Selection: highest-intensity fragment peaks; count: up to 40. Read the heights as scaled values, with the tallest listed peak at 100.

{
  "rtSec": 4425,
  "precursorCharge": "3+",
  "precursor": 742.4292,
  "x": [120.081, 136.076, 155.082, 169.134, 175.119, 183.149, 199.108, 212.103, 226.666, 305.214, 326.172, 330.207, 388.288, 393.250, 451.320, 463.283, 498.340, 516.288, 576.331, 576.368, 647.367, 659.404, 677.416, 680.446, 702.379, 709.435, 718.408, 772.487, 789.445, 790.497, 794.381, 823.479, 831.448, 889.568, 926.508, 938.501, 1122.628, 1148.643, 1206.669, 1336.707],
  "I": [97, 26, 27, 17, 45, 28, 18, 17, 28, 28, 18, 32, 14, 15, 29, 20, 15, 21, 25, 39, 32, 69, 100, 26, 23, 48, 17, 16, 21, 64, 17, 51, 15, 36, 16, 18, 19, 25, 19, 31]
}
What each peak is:
m/z 175.119: y1 +R
m/z 498.340: y4 +PIL
m/z 709.435: y6 +PN
m/z 823.479: y7 +N
m/z 938.501: y8 +D
m/z 1148.643: y10 +PL
m/z 1336.707: y12 +MG
m/z 463.283: b2 +(tmtpro)-SA
m/z 576.368: b3 +L
m/z 677.416: b4 +T
m/z 790.497: b5 +L
m/z 889.568: b6 +V
m/z 659.404: b4-H2O
m/z 772.487: b5-H2O
m/z 155.082: GP internal
m/z 212.103: NP internal
m/z 326.172: PLD internal
m/z 305.214: cleaved tag
Call: (tmtpro)-SALTLVMGPLDNPNPILR (almost certain)
PTMs: a TMTpro tag on the N-terminus
Elemental formula: C93[13C]7H170N24[15N]2O28S
Calculated mass: 2224.2574 Da
Precursor error: +3.8 ppm
Matched intensity: 55%
Bonds covered: 11 of 17
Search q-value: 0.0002
Residues whose order the peaks leave open: S1-A2, M7-G8, P9-L10, P13-N14, P15-L17

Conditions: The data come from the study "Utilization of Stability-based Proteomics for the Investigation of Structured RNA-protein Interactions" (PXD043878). The analysed material came from Homo sapiens. Recorded for this sample: strain: LNCaP; material: nuclear lysate. Digestion of the proteins employed trypsin. Fragment spectra were generated by HCD and measured on Orbitrap Exploris 480.